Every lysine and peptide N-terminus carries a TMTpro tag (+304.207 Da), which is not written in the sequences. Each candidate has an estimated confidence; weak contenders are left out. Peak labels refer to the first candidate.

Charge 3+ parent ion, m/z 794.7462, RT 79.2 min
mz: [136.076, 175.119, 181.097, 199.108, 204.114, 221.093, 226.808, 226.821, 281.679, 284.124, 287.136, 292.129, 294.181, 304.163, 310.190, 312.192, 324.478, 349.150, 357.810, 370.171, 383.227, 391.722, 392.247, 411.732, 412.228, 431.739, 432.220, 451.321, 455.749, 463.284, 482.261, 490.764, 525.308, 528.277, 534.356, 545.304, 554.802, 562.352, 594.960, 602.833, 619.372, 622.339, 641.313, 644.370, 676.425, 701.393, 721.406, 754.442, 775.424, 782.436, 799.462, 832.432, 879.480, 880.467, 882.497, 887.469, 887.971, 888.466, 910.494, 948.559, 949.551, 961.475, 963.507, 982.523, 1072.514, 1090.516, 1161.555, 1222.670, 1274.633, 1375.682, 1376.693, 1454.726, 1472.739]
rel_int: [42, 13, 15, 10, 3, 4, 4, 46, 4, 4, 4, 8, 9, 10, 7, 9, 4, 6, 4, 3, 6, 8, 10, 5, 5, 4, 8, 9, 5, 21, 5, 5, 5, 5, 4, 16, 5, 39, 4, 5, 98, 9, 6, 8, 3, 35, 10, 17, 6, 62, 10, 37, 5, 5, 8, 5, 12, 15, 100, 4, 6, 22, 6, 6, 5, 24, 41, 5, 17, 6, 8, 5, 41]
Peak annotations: 175.119 y1; 304.163 y2; 432.220 y3; 545.304 y4; 644.370 y5; 701.393 y6; 832.432 y7; 961.475 y8; 1090.516 y9; 1161.555 y10; 1274.633 y11; 1375.682 y12; 1472.739 y13; 392.247 b1; 463.284 b2; 562.352 b3; 619.372 b4; 782.436 b5; 910.494 b6; 287.136 y2-NH3; 528.277 y4-NH3; 1072.514 y9-H2O; 1454.726 y13-H2O; 534.356 a3; 754.442 a5; 882.497 a6; 181.097 internal-PT-H2O; 199.108 internal-PT; 221.093 internal-GY; 292.129 internal-YQ; 294.181 internal-PTL-H2O; 312.192 internal-PTL; 349.150 internal-GYQ; 383.227 internal-PTLA; 641.313 internal-PTLAEE; 136.076 immonium Y; 1376.693 y12 13C
Suggested sequence: SAVGYQPTLAEEMGVLQER [99%]
Matched intensity: 76%
Cleavages seen: 18 of 18
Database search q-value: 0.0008
Neutral mass: 2381.217 Da
Residues whose order the peaks leave open: none

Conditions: Enzyme used for proteolysis: trypsin. Spectrometer: Orbitrap Fusion Lumos.